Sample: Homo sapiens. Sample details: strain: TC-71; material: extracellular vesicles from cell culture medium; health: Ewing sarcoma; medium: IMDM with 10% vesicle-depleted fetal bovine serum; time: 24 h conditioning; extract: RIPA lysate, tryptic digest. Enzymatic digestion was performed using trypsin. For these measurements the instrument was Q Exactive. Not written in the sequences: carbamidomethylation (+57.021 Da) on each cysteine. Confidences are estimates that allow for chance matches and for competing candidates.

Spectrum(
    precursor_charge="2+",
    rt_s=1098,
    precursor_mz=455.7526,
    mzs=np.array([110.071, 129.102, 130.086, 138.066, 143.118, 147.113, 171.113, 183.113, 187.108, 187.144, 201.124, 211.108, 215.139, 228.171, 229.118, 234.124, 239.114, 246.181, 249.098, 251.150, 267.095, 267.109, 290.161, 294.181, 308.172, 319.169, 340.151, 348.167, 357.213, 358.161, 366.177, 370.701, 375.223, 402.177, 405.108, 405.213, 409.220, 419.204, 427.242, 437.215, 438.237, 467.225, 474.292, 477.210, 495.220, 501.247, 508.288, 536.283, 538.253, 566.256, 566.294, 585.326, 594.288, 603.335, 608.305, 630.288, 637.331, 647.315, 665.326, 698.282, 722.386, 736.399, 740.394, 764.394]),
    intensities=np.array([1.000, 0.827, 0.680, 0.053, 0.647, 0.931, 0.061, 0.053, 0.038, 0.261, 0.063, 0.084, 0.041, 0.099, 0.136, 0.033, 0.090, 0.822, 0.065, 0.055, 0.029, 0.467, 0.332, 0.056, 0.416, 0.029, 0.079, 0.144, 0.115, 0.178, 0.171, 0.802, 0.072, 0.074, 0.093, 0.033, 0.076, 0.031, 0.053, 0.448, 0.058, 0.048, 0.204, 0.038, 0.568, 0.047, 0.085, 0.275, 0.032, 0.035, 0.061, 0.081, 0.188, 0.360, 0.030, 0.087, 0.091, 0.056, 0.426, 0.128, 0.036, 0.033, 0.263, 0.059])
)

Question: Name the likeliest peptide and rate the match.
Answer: {"GLHEVEVK": 0.99}

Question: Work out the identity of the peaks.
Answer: imm H (110.07) | y1-H2O (129.10) | y1-NH3 (130.09) | a2 (143.12) | y1 (147.11) | b2 (171.11) | int EV-CO (201.12) | int EV-H2O (211.11) | y2-H2O (228.17) | int EV (229.12) | int HE-CO (239.11) | y2 (246.18) | int HE-H2O (249.10) | int LH (251.15) | int HE (267.11) | b3-H2O (290.16) | b3 (308.17) | int EVE-H2O (340.15) | int HEV-H2O (348.17) | y3-H2O (357.21) | int EVE (358.16) | int HEV (366.18) | y6++ (370.70) | y3 (375.22) | a4 (409.22) | b4-H2O (419.20) | y7++ (427.24) | b4 (437.22) | y4 (474.29) | int HEVE (495.22) | a5 (508.29) | b5 (536.28) | y5-H2O (585.33) | y5 (603.34) | a6 (637.33) | b6-H2O (647.32) | b6 (665.33) | y6-H2O (722.39) | a7 (736.40) | y6 (740.39) | b7 (764.39)